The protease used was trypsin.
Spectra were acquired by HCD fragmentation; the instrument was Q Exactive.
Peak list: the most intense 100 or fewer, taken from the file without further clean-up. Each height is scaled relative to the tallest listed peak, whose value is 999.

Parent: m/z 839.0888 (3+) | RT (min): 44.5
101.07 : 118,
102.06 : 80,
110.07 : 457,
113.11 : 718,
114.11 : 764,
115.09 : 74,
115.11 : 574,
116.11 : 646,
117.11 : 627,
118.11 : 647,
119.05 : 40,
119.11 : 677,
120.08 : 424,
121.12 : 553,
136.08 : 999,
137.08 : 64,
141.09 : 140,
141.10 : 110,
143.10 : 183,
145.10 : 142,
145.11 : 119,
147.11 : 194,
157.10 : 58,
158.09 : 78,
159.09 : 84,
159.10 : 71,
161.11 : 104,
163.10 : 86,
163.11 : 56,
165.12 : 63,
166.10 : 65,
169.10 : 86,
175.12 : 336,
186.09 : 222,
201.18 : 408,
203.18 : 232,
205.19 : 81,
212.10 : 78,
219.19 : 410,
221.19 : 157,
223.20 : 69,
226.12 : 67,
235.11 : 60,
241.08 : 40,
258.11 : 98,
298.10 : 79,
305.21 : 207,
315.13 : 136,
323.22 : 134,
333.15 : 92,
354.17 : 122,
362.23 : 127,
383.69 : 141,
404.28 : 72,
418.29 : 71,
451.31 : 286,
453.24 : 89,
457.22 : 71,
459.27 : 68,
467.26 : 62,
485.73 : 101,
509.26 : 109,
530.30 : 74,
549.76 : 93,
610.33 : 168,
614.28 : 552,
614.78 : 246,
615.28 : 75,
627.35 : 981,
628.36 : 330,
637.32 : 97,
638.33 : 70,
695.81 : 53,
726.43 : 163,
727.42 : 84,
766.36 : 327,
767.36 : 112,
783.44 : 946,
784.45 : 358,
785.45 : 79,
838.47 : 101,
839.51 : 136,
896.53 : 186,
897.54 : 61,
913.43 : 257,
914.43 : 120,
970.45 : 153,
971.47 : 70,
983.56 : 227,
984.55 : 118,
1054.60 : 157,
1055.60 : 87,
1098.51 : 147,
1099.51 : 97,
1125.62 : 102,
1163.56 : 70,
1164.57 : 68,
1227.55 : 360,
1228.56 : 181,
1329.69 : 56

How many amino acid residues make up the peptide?
It contains 21 residues.

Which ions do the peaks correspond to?
175.12 (y1); 459.27 (y4); 530.30 (y5); 627.35 (y6); 726.43 (y7); 783.44 (y8); 896.53 (y9); 983.56 (y10); 1054.60 (y11); 1125.62 (y12); 362.23 (b1); 509.26 (b2); 637.32 (b3); 766.36 (b4); 913.43 (b5); 970.45 (b6); 1098.51 (b7); 1227.55 (b8); 158.09 (y1-NH3); 610.33 (y6-NH3); 1163.56 (b8-CH4SO); 141.10 (int. PA-CO); 157.10 (int. GV); 169.10 (int. PA); 186.09 (int. GQ); 226.12 (int. PAG); 235.11 (int. YA); 258.11 (int. QE); 315.13 (int. GQE); 333.15 (int. FGQ); 354.17 (int. PAGQ); 453.24 (int. PAGQV); 101.07 (Q immonium); 102.06 (E immonium); 136.08 (Y immonium); 305.21 (cleaved tag); 113.11 (reporter); 114.11 (reporter); 115.11 (reporter); 116.11 (reporter); 117.11 (reporter); 118.11 (reporter); 119.11 (reporter); 121.12 (reporter); 137.08 (Y immonium isotope); 628.36 (y6 isotope); 638.33 (b3 isotope); 784.45 (y8 isotope); 785.45 (y8 2nd isotope); 897.54 (y9 isotope); 984.55 (y10 isotope); 1055.60 (y11 isotope); 1099.51 (b7 isotope); 1164.57 (b8-CH4SO isotope); 1228.56 (b8 isotope)

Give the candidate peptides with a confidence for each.
(+304.21)-GM(+15.99)QEFGQEYAASLGVPAGQVR (near certain)

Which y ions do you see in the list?
y1, y4, y5, y6, y7, y8, y9, y10, y11 and y12.

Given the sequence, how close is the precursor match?
Calculation gives m/z 839.0899, hence an error of -1.4 ppm.